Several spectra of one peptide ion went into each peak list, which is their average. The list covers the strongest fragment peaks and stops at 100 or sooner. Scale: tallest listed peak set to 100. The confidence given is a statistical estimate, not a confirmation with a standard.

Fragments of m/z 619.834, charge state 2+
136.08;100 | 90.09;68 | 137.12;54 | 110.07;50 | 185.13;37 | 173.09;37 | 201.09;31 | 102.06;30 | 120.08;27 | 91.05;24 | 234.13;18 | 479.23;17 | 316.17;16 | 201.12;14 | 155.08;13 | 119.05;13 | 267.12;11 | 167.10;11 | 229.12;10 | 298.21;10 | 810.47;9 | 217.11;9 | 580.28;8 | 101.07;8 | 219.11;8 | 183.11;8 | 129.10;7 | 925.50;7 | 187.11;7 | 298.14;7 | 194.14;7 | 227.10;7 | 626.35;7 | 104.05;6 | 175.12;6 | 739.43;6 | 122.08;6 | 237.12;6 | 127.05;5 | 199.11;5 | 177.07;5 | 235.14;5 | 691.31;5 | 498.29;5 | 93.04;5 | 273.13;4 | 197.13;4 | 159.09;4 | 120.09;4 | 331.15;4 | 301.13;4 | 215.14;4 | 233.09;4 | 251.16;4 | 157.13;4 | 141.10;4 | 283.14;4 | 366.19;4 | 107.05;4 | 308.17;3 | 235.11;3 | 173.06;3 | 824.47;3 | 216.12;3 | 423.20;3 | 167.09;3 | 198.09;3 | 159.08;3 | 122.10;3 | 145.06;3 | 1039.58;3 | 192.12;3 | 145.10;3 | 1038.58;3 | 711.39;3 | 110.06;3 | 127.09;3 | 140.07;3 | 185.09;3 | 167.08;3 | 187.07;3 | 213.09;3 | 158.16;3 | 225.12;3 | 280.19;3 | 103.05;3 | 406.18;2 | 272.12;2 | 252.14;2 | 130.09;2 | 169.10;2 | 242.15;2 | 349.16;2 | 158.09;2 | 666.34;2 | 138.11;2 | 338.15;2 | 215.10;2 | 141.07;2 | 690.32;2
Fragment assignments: {"101.07": "imm Q", "102.06": "imm E", "173.09": "a2", "185.13": "y1", "201.09": "b2", "298.21": "y2", "498.29": "y4", "626.35": "y5", "739.43": "y6", "810.47": "y7", "925.50": "y8", "1038.58": "y9", "1039.58": "y9 M+1"}
Likeliest peptide: AELDALQAEIR(+10) (prob. 99%)
Theoretical neutral mass: 1237.6542 Da | Intensity explained: 21% | Cleavages seen: 8 of 10 | Protein: Serine--tRNA ligase (serS, P0A8L1) | Residues: 87-97 | Protein's organism: Escherichia coli

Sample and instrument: The sample was prepared from Escherichia coli. Fragmentation = HCD.